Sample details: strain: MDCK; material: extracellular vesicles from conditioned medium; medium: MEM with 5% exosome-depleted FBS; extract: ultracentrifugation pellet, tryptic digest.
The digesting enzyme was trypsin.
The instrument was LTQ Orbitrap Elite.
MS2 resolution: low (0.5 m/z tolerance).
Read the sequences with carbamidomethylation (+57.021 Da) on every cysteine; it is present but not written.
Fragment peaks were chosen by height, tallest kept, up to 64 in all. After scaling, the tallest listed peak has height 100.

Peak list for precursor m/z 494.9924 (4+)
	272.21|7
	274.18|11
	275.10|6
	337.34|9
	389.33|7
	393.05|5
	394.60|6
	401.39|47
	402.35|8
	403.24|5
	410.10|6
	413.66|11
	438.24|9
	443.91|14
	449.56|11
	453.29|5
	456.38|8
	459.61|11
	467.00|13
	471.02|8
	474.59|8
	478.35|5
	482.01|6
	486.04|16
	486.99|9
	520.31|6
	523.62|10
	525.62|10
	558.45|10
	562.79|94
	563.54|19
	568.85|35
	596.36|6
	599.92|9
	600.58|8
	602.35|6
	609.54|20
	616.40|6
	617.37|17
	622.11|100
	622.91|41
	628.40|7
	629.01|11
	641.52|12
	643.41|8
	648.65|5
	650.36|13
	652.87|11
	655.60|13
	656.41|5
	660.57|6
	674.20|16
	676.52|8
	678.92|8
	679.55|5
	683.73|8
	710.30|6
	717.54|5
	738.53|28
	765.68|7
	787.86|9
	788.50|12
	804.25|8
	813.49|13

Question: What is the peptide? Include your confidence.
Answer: ICEVEEGDKEDIDKAVK
Estimated probability: 98%

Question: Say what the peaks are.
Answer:
274.18,b2
337.34,y6++
459.61,y8++
467.00,b8++
523.62,y9++
568.85,y15+++
609.54,y11++
622.11,y16+++
652.87,b11++
674.20,y12++
738.53,y13++
787.86,y14++
788.50,y7